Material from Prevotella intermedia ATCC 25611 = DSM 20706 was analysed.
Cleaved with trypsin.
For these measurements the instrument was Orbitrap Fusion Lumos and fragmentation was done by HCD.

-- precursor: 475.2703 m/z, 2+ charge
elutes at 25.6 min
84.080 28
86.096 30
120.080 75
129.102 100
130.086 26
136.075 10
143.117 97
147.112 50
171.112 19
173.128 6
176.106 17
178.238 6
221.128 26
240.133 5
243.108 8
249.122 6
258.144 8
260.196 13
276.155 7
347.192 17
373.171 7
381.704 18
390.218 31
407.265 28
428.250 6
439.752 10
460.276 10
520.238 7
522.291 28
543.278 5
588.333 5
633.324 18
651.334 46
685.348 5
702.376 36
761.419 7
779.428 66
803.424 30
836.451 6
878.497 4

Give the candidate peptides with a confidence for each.
AVKEDFLK (prob. 0.99)

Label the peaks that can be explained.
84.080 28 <immonium K-NH3>
86.096 30 <immonium L/I>
120.080 75 <immonium F>
129.102 100 <y1-H2O>
130.086 26 <y1-NH3>
136.075 10 <unknown>
143.117 97 <a2>
147.112 50 <y1>
171.112 19 <b2>
173.128 6 <unknown>
176.106 17 <unknown>
178.238 6 <unknown>
221.128 26 <unknown>
240.133 5 <internal KE-H2O>
243.108 8 <unknown>
249.122 6 <unknown>
258.144 8 <internal KE>
260.196 13 <y2>
276.155 7 <unknown>
347.192 17 <unknown>
373.171 7 <internal KED>
381.704 18 <y6-NH3²⁺>
390.218 31 <y6²⁺>
407.265 28 <y3>
428.250 6 <b4>
439.752 10 <y7²⁺>
460.276 10 <unknown>
520.238 7 <internal KEDF>
522.291 28 <y4>
543.278 5 <b5>
588.333 5 <unknown>
633.324 18 <y5-H2O>
651.334 46 <y5>
685.348 5 <unknown>
702.376 36 <unknown>
761.419 7 <y6-H2O>
779.428 66 <y6>
803.424 30 <b7>
836.451 6 <unknown>
878.497 4 <y7>